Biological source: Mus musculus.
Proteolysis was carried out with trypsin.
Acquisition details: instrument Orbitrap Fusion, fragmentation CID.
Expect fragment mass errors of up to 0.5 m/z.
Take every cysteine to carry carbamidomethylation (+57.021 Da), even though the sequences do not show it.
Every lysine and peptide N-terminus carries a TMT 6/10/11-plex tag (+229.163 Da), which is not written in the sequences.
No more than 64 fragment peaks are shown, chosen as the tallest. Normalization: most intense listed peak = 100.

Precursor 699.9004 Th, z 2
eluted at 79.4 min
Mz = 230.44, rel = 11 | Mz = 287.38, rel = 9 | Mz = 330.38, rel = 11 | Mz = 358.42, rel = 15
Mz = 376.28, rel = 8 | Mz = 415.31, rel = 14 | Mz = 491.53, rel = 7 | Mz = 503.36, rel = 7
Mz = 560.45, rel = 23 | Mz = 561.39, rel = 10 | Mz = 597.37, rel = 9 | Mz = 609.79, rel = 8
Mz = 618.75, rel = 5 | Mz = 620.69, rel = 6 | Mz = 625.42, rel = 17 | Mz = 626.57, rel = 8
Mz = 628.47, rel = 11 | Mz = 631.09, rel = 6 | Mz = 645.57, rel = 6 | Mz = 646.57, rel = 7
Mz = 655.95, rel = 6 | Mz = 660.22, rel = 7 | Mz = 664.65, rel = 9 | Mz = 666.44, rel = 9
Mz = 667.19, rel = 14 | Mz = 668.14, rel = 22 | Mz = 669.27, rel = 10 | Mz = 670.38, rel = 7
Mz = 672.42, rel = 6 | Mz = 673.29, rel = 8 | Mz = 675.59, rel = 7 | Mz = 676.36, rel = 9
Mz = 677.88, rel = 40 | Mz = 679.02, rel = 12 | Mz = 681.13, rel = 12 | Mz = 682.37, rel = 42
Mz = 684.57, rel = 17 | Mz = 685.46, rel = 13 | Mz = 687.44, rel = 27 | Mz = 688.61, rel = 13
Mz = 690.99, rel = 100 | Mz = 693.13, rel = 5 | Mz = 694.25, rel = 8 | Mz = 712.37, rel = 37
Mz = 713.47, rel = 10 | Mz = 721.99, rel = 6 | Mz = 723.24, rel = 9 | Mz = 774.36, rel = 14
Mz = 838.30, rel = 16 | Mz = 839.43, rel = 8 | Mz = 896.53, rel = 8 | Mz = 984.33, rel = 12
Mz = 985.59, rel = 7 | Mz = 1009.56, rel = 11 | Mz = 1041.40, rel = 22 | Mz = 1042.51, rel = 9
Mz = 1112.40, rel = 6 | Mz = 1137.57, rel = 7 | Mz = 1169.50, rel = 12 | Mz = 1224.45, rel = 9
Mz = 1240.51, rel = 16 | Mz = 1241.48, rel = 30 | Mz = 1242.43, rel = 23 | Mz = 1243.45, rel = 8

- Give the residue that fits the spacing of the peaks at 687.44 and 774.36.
  The distance between the peaks is 86.92, which fits the residue mass of serine (S), 87.03.

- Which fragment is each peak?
  b1 287.38; a2 330.38; b2 358.42; b3 415.31; y4 503.36; a5 597.37; b5 625.42; b5 isotope 626.57; y6 687.44; y6 isotope 688.61; parent-H2O++ 690.99; b6-H2O 694.25; b6 712.37; b6 isotope 713.47; y7 774.36; b8 896.53; y9 984.33; b9 1009.56; y10 1041.40; y10 isotope 1042.51; b10 1137.57

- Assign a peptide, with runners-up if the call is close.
  GAGPLSPSIQSR
Estimated probability: 99%

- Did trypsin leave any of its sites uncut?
  Missed sites: 0.